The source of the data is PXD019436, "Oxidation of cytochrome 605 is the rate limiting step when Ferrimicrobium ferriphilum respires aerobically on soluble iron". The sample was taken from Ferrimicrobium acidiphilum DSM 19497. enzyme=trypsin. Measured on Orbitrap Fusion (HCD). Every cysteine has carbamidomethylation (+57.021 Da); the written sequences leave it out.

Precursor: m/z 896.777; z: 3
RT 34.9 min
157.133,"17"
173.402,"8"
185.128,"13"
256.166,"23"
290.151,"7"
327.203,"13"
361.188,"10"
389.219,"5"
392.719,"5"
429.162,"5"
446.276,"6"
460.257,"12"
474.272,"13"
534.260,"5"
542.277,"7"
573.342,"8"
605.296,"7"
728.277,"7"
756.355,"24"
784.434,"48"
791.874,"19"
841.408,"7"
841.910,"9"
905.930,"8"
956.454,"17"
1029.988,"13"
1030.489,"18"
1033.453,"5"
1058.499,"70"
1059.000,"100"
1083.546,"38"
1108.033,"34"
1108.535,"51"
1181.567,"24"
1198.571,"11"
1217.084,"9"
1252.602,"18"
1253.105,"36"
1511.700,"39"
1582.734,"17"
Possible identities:
- AIAAFVGFTEVAPTDDPSDPEGTKPR | 99%
Mods: none
Chemical formula: C119H182N30O41
Calculated mass: 2687.3079 Da
Matched intensity: 93%
Bond coverage: 14 of 25
From protein: Phage tail sheath protein (FEAC_28460, A0A0D8FR14)
Location: 27-52
Observed mass: 2687.309 Da
Order not fixed by the main ion series: A1-I2, P13-D15, P17-D19, P20-R26
Peak labels: 157.133: a2, 185.128: b2, 256.166: b3, 290.151: internal AAF, 327.203: b4, 389.219: internal AAFV, 392.719: y7^2, 429.162: internal PTDD, 446.276: a5, 474.272: b5, 542.277: y10^2, 573.342: b6, 756.355: y14^2, 784.434: y7, 791.874: y15^2, 841.408: y16^2, 841.910: y16^2+i, 905.930: y17^2, 956.454: y18^2, 1029.988: y19^2, 1030.489: y19^2+i, 1058.499: y20^2, 1059.000: y20^2+i, 1083.546: y10, 1108.033: y21^2, 1108.535: y21^2+i, 1181.567: y22^2, 1198.571: y11, 1217.084: y23^2, 1252.602: y24^2, 1253.105: y24^2+i, 1511.700: y14, 1582.734: y15